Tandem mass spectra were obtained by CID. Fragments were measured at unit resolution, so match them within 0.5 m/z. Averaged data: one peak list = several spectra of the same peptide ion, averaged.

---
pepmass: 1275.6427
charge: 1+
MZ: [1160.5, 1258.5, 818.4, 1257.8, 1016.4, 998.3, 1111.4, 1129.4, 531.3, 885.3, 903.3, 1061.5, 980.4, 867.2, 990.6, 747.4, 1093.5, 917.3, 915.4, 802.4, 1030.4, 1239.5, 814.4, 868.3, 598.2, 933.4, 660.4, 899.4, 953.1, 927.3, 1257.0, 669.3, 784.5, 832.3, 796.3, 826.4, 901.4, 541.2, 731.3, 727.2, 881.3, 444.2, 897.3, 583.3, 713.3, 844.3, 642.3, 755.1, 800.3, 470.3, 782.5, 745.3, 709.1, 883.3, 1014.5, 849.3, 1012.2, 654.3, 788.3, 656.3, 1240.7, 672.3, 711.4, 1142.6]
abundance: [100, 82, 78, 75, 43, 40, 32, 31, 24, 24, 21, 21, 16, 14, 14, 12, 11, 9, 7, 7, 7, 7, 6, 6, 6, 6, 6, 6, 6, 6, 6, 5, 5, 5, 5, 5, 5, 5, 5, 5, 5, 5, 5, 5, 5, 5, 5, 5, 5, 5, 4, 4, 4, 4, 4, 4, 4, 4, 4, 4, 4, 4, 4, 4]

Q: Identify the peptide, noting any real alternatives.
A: DVAGDASESALLK, probability 99%

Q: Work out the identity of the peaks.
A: 1160.5 is y12+; 1258.5 is prec-NH3+; 818.4 is y8+; 1016.4 is b11+; 998.3 is b11-H2O+; 1111.4 is b12-H2O+; 1129.4 is b12+; 531.3 is y5+; 885.3 is b10-H2O+; 903.3 is b10+; 1061.5 is y11+; 990.6 is y10+; 747.4 is y7+; 598.2 is b7-H2O+; 727.2 is b8-H2O+